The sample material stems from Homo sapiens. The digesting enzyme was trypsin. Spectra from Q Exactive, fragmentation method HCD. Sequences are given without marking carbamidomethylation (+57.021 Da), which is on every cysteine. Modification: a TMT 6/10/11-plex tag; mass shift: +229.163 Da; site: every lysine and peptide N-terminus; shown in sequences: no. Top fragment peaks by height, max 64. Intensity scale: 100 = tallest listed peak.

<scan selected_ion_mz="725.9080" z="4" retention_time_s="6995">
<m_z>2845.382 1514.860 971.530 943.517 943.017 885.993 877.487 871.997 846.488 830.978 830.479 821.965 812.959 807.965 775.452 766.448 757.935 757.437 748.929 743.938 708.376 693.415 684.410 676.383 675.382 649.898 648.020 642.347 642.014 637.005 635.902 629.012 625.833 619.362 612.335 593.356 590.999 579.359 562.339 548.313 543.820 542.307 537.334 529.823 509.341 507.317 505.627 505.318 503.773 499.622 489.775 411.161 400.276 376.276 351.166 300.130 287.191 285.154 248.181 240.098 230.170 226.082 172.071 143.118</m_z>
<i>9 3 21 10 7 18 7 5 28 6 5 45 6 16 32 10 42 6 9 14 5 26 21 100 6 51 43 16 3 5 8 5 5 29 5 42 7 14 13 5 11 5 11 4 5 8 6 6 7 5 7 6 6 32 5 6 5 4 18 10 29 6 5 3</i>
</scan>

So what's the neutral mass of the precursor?
M = (m/z − 1.00728) × 4 = 2899.603 Da.

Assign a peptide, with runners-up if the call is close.
GLHPRPQAVLSEQQNGLAVGGGEK, 99%

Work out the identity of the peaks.
ion	m/z
y1	376.276
y2	505.318
y3	562.339
y4	619.362
y5	676.383
y6	775.452
y7	846.488
y17 2+	943.517
b1	287.191
b2	400.276
b3	537.334
b8 2+	543.820
b9 2+	593.356
b10 2+	649.898
b11 2+	693.415
b12	1514.860
b12 2+	757.935
b12 3+	505.627
b13 2+	821.965
b13 3+	548.313
b14 2+	885.993
b14 3+	590.999
b15 2+	943.017
b15 3+	629.012
b16 2+	971.530
b16 3+	648.020
y6-H2O	757.437
b11-H2O 2+	684.410
b12-H2O 2+	748.929
b13-H2O 2+	812.959
b14-NH3 2+	877.487
a3	509.341
int NG	172.071
int NGL	285.154
int QNG	300.130
cleaved tag	230.170